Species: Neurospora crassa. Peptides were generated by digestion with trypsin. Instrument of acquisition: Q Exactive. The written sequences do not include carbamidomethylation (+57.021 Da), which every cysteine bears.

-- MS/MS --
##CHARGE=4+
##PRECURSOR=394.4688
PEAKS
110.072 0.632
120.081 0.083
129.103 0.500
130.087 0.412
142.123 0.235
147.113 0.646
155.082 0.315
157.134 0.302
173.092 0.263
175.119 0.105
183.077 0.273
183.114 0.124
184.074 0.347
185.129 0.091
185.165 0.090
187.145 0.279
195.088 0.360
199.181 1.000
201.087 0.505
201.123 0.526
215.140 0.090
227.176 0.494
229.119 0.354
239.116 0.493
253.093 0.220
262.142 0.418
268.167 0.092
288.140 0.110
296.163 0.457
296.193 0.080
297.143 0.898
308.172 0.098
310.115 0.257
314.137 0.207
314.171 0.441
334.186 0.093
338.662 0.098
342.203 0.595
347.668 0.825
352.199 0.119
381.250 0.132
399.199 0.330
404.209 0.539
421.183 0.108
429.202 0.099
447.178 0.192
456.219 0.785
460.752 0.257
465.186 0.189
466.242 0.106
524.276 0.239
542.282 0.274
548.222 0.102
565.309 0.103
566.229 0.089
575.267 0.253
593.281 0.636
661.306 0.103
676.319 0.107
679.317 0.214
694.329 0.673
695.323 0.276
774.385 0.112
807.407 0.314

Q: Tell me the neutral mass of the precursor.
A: That works out to 1573.846 Da: (m/z − 1.00728) × 4.

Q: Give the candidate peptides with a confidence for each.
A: EALLDLLLTHGHDK [firm]

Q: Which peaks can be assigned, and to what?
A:
ion	m/z
internal LL-CO	199.18
y5 2+	297.14
y6 2+	347.67
y4	456.22
y6	694.33
y1	147.11
y5	593.28
imm(H)	110.07
internal LLD	342.20
y7 2+	404.21
internal LD-CO	201.12
b2	201.09
y1-H2O	129.10
internal LL	227.18
internal TH	239.12
b3-H2O	296.16
b3	314.17
y2	262.14
y1-NH3	130.09
internal HG	195.09
internal LD	229.12
y3	399.20
y7	807.41
internal AL-CO	157.13
internal LT-CO	187.15
b5	542.28
b2-H2O	183.08
a2	173.09
internal GHD	310.12
y8 2+	460.75
y5-H2O	575.27
b5-H2O	524.28
internal HD	253.09
internal LTH	352.20
y5-H2O 2+	288.14
y6-H2O	676.32
y6-H2O 2+	338.66
internal LTH-H2O	334.19
internal AL	185.13
internal LT	215.14

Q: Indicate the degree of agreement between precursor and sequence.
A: By calculation the m/z is 394.4689, which means an error of -0.2 ppm.

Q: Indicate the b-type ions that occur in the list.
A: b2, b3 and b5.